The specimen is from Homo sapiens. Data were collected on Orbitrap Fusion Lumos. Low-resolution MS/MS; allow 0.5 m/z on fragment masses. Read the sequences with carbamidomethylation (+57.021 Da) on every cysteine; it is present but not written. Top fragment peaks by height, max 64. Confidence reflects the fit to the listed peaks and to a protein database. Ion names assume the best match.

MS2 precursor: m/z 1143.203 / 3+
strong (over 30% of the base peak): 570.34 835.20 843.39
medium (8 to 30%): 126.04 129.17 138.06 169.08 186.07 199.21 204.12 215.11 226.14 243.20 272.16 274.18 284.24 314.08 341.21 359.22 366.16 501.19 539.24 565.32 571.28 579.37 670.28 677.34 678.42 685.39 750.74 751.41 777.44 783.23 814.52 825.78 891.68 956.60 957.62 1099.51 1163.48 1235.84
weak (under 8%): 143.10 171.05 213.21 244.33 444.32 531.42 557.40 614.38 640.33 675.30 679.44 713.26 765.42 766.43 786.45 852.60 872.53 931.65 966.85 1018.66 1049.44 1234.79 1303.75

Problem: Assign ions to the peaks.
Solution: 359.22 = y3 +PSR | 570.34 = y6 +PGG | 685.39 = y7 +D | 843.39 = y9 +GT | 956.60 = y10 +I | 835.20 = y16²⁺ | 891.68 = y17²⁺ +I | 243.20 = b2 +LE | 314.08 = b3 +A | 557.40 = b6 +EGG | 670.28 = b7 +L | 341.21 = y3-H2O | 539.24 = b6-H2O | 765.42 = b8-H2O | 766.43 = b8-NH3 | 852.60 = b9-H3PO4 | 1234.79 = b12-H3PO4 | 215.11 = a2 | 571.28 = y6 isotope | 957.62 = y10 isotope

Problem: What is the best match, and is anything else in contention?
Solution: LEAEGGLIS[+79.9663]PVWGAEGIPAPTCWIGTDPGGPSR - 95%

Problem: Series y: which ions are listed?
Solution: y3, y6, y7, y9, y10, y16 and y17.

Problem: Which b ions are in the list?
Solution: b2, b3, b6 and b7.

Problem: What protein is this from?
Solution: Centrosomal protein of 68 kDa (CEP68, Q76N32), residues 45 to 77.

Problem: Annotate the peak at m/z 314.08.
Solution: The signal at m/z 314.08 is annotated b3: the first 3 residues (LEA), charge 1+.